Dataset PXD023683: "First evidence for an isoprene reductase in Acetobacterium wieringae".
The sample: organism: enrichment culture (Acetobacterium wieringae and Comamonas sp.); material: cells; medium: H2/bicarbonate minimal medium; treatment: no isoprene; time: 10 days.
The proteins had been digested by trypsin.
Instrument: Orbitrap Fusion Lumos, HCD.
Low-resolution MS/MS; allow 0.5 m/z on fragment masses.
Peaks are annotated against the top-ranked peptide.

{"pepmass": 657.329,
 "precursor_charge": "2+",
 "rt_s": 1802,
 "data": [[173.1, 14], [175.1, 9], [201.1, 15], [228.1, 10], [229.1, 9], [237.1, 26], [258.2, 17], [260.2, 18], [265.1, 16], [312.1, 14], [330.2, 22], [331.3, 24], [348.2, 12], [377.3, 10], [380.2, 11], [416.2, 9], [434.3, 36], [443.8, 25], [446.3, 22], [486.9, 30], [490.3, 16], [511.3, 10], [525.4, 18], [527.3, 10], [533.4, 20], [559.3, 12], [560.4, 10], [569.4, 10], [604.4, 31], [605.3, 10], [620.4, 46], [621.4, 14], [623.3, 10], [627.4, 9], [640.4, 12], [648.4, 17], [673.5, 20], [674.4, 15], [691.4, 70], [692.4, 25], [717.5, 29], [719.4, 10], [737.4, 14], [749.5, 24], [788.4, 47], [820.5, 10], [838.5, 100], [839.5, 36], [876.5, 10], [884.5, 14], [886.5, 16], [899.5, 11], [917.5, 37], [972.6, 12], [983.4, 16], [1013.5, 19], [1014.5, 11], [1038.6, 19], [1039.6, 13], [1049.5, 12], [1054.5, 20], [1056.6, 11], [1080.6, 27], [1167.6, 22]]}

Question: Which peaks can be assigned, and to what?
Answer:
260.2 y2
331.3 y3
749.5 y7
886.5 y8
443.8 y8++
1049.5 y9
525.4 y9++
265.1 b2
737.4 b6
884.5 b7
983.4 b8
1054.5 b9
1167.6 b10
604.4 b5-H2O
719.4 b6-H2O
237.1 a2
648.4 precursor-H2O++
605.3 b5-H2O M+1

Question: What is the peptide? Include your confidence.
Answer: TYYHGDFVAIK (0.99)

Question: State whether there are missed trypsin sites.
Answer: Zero missed sites.

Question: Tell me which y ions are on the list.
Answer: y2, y3, y7, y8 and y9.